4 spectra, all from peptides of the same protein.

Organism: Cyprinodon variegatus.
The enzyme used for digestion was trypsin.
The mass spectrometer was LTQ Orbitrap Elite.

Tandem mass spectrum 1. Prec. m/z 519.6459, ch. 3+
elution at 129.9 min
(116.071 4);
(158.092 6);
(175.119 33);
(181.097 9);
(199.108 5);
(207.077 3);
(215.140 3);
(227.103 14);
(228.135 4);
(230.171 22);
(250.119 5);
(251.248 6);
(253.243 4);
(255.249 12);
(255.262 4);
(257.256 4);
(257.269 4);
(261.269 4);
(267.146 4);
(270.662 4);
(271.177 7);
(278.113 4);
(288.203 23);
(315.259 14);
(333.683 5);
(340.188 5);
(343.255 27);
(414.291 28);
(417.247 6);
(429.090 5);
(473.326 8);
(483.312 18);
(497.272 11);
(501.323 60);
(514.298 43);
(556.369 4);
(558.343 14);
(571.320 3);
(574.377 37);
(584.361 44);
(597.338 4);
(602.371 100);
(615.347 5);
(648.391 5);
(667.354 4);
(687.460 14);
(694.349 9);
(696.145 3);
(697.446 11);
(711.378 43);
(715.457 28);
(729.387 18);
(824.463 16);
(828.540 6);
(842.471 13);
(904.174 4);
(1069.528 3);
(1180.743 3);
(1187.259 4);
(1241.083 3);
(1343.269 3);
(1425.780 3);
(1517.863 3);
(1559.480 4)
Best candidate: (tmt)-IASTILNTPELR
Reliability: 99%
Next best: none close
Marked peaks:
(116.071 4) "unassigned";
(158.092 6) "y(1)-NH3+";
(175.119 33) "y(1)+";
(181.097 9) "internal TP-H2O";
(199.108 5) "internal TP";
(207.077 3) "unassigned";
(215.140 3) "internal TI";
(227.103 14) "internal PE";
(228.135 4) "internal LN";
(230.171 22) "tag ion";
(250.119 5) "unassigned";
(251.248 6) "unassigned";
(253.243 4) "unassigned";
(255.249 12) "unassigned";
(255.262 4) "unassigned";
(257.256 4) "unassigned";
(257.269 4) "unassigned";
(261.269 4) "unassigned";
(267.146 4) "unassigned";
(270.662 4) "unassigned";
(271.177 7) "y(2)-NH3+";
(278.113 4) "unassigned";
(288.203 23) "y(2)+";
(315.259 14) "a(1)+";
(333.683 5) "unassigned";
(340.188 5) "internal PEL";
(343.255 27) "b(1)+";
(414.291 28) "b(2)+";
(417.247 6) "y(3)+";
(429.090 5) "unassigned";
(473.326 8) "a(3)+";
(483.312 18) "b(3)-H2O+";
(497.272 11) "y(4)-NH3+";
(501.323 60) "b(3)+";
(514.298 43) "y(4)+";
(556.369 4) "unassigned";
(558.343 14) "unassigned";
(571.320 3) "unassigned";
(574.377 37) "a(4)+";
(584.361 44) "b(4)-H2O+";
(597.338 4) "y(5)-H2O+";
(602.371 100) "b(4)+";
(615.347 5) "y(5)+";
(648.391 5) "unassigned";
(667.354 4) "unassigned";
(687.460 14) "a(5)+";
(694.349 9) "unassigned";
(696.145 3) "unassigned";
(697.446 11) "b(5)-H2O+";
(711.378 43) "y(6)-H2O+";
(715.457 28) "b(5)+";
(729.387 18) "y(6)+";
(824.463 16) "y(7)-H2O+";
(828.540 6) "b(6)+";
(842.471 13) "y(7)+";
(904.174 4) "unassigned";
(1069.528 3) "unassigned";
(1180.743 3) "unassigned";
(1187.259 4) "unassigned";
(1241.083 3) "unassigned";
(1343.269 3) "unassigned";
(1425.780 3) "unassigned";
(1517.863 3) "unassigned";
(1559.480 4) "unassigned"

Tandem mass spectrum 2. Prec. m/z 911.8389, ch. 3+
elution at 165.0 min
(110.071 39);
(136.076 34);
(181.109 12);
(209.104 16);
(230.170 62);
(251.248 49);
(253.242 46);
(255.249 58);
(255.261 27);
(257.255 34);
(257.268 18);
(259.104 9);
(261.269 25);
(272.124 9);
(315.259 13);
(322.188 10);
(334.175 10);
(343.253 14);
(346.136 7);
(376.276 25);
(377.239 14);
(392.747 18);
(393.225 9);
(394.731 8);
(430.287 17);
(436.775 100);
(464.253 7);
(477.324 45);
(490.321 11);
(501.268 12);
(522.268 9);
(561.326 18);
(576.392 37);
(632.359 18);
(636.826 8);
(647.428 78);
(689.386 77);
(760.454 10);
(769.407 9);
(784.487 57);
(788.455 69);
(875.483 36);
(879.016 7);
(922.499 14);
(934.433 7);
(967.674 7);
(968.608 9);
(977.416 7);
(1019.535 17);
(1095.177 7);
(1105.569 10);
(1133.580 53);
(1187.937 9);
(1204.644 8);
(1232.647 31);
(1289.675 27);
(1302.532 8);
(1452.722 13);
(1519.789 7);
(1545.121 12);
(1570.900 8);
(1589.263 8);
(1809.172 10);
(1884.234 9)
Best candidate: (tmt)-ISMAGVSSGNVGYLAEAIHAVTK(tmt)
Reliability: 99%
Next best: none close
Marked peaks:
(110.071 39) "immonium H";
(136.076 34) "immonium Y";
(181.109 12) "internal HA-CO";
(209.104 16) "internal HA";
(230.170 62) "tag ion";
(251.248 49) "unassigned";
(253.242 46) "unassigned";
(255.249 58) "unassigned";
(255.261 27) "unassigned";
(257.255 34) "unassigned";
(257.268 18) "unassigned";
(259.104 9) "internal SGN";
(261.269 25) "unassigned";
(272.124 9) "internal AEA";
(315.259 13) "a(1)+";
(322.188 10) "internal AIH";
(334.175 10) "internal GYL";
(343.253 14) "b(1)+";
(346.136 7) "internal SSGN";
(376.276 25) "y(1)+";
(377.239 14) "unassigned";
(392.747 18) "y(5)++";
(393.225 9) "internal AIHA";
(394.731 8) "unassigned";
(430.287 17) "b(2)+";
(436.775 100) "unassigned";
(464.253 7) "unassigned";
(477.324 45) "y(2)+";
(490.321 11) "unassigned";
(501.268 12) "unassigned";
(522.268 9) "unassigned";
(561.326 18) "b(3)+";
(576.392 37) "y(3)+";
(632.359 18) "b(4)+";
(636.826 8) "unassigned";
(647.428 78) "y(4)+";
(689.386 77) "b(5)+";
(760.454 10) "a(6)+";
(769.407 9) "unassigned";
(784.487 57) "y(5)+";
(788.455 69) "b(6)+";
(875.483 36) "b(7)+";
(879.016 7) "unassigned";
(922.499 14) "unassigned";
(934.433 7) "unassigned";
(967.674 7) "unassigned";
(968.608 9) "y(7)+";
(977.416 7) "unassigned";
(1019.535 17) "b(9)+";
(1095.177 7) "unassigned";
(1105.569 10) "unassigned";
(1133.580 53) "b(10)+";
(1187.937 9) "unassigned";
(1204.644 8) "unassigned";
(1232.647 31) "b(11)+";
(1289.675 27) "b(12)+";
(1302.532 8) "unassigned";
(1452.722 13) "b(13)+";
(1519.789 7) "unassigned";
(1545.121 12) "unassigned";
(1570.900 8) "unassigned";
(1589.263 8) "unassigned";
(1809.172 10) "unassigned";
(1884.234 9) "unassigned"

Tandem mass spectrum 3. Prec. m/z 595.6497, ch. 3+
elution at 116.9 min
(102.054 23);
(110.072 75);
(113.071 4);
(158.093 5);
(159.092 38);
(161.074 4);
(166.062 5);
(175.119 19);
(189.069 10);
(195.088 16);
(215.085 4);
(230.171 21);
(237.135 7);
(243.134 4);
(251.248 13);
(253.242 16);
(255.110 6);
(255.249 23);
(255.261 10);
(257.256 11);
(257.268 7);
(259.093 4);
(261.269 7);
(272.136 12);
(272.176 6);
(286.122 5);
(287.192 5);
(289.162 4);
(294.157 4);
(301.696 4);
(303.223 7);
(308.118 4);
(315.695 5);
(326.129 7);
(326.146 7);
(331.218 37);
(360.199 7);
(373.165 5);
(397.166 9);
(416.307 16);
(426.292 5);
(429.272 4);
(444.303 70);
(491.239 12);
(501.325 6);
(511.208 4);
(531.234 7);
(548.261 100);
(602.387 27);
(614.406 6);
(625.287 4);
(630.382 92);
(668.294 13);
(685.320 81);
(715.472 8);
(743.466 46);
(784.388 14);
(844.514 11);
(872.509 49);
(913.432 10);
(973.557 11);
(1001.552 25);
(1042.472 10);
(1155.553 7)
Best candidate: (tmt)-TLWLEEVHGMANR
Reliability: 99%
Next best: none close
Marked peaks:
(102.054 23) "immonium E";
(110.072 75) "immonium H";
(113.071 4) "unassigned";
(158.093 5) "y(1)-NH3+";
(159.092 38) "immonium W";
(161.074 4) "internal GM-CO";
(166.062 5) "unassigned";
(175.119 19) "y(1)+";
(189.069 10) "internal GM";
(195.088 16) "internal HG";
(215.085 4) "unassigned";
(230.171 21) "tag ion";
(237.135 7) "internal VH";
(243.134 4) "internal LE";
(251.248 13) "unassigned";
(253.242 16) "unassigned";
(255.110 6) "unassigned";
(255.249 23) "unassigned";
(255.261 10) "unassigned";
(257.256 11) "unassigned";
(257.268 7) "unassigned";
(259.093 4) "internal EE";
(261.269 7) "unassigned";
(272.136 12) "y(2)-NH3+";
(272.176 6) "unassigned";
(286.122 5) "unassigned";
(287.192 5) "unassigned";
(289.162 4) "y(2)+";
(294.157 4) "internal VHG";
(301.696 4) "unassigned";
(303.223 7) "a(1)+";
(308.118 4) "unassigned";
(315.695 5) "unassigned";
(326.129 7) "internal HGM";
(326.146 7) "unassigned";
(331.218 37) "b(1)+";
(360.199 7) "y(3)+";
(373.165 5) "unassigned";
(397.166 9) "internal HGMA";
(416.307 16) "a(2)+";
(426.292 5) "b(2)-H2O+";
(429.272 4) "unassigned";
(444.303 70) "b(2)+";
(491.239 12) "y(4)+";
(501.325 6) "unassigned";
(511.208 4) "unassigned";
(531.234 7) "y(5)-NH3+";
(548.261 100) "y(5)+";
(602.387 27) "a(3)+";
(614.406 6) "unassigned";
(625.287 4) "unassigned";
(630.382 92) "b(3)+";
(668.294 13) "y(6)-NH3+";
(685.320 81) "y(6)+";
(715.472 8) "a(4)+";
(743.466 46) "b(4)+";
(784.388 14) "y(7)+";
(844.514 11) "a(5)+";
(872.509 49) "b(5)+";
(913.432 10) "y(8)+";
(973.557 11) "a(6)+";
(1001.552 25) "b(6)+";
(1042.472 10) "y(9)+";
(1155.553 7) "y(10)+"

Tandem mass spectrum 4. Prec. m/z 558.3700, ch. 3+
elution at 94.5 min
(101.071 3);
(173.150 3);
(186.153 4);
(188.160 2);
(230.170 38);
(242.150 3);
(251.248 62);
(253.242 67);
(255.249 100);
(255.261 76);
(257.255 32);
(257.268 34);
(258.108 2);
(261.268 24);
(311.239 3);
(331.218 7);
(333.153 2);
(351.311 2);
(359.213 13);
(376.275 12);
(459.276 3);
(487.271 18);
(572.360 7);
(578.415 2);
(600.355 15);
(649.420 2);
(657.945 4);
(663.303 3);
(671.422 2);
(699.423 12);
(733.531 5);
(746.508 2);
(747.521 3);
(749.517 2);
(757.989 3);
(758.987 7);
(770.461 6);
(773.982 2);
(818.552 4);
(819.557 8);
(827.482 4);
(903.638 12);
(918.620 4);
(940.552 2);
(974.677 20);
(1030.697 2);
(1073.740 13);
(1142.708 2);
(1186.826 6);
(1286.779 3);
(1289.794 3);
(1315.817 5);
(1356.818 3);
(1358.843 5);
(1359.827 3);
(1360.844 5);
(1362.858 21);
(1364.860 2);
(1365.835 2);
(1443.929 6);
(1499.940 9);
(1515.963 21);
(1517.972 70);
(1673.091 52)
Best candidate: (tmt)-EQLVAGLK(tmt)K(tmt)
Reliability: 99%
Next best: none close
Marked peaks:
(101.071 3) "immonium Q";
(173.150 3) "unassigned";
(186.153 4) "unassigned";
(188.160 2) "unassigned";
(230.170 38) "tag ion";
(242.150 3) "unassigned";
(251.248 62) "unassigned";
(253.242 67) "unassigned";
(255.249 100) "unassigned";
(255.261 76) "unassigned";
(257.255 32) "unassigned";
(257.268 34) "unassigned";
(258.108 2) "unassigned";
(261.268 24) "unassigned";
(311.239 3) "unassigned";
(331.218 7) "a(1)+";
(333.153 2) "unassigned";
(351.311 2) "unassigned";
(359.213 13) "b(1)+";
(376.275 12) "y(1)+";
(459.276 3) "a(2)+";
(487.271 18) "b(2)+";
(572.360 7) "a(3)+";
(578.415 2) "unassigned";
(600.355 15) "b(3)+";
(649.420 2) "b(8)++";
(657.945 4) "y(8)++";
(663.303 3) "unassigned";
(671.422 2) "unassigned";
(699.423 12) "b(4)+";
(733.531 5) "y(2)+";
(746.508 2) "unassigned";
(747.521 3) "unassigned";
(749.517 2) "unassigned";
(757.989 3) "unassigned";
(758.987 7) "unassigned";
(770.461 6) "b(5)+";
(773.982 2) "unassigned";
(818.552 4) "unassigned";
(819.557 8) "unassigned";
(827.482 4) "b(6)+";
(903.638 12) "y(4)+";
(918.620 4) "unassigned";
(940.552 2) "unassigned";
(974.677 20) "y(5)+";
(1030.697 2) "unassigned";
(1073.740 13) "y(6)+";
(1142.708 2) "unassigned";
(1186.826 6) "y(7)+";
(1286.779 3) "unassigned";
(1289.794 3) "unassigned";
(1315.817 5) "unassigned";
(1356.818 3) "unassigned";
(1358.843 5) "unassigned";
(1359.827 3) "unassigned";
(1360.844 5) "unassigned";
(1362.858 21) "unassigned";
(1364.860 2) "unassigned";
(1365.835 2) "unassigned";
(1443.929 6) "unassigned";
(1499.940 9) "unassigned";
(1515.963 21) "unassigned";
(1517.972 70) "unassigned";
(1673.091 52) "precursor+"

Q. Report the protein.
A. Aspartate aminotransferase (A0A3Q2FD41).

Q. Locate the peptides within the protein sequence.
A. IASTILNTPELR (324-335), TLWLEEVHGMANR (336-348), EQLVAGLKK (354-362), ISMAGVSSGNVGYLAEAIHAVTK (406-428).

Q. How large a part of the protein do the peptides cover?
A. 57 of 428 residues; coverage 13%.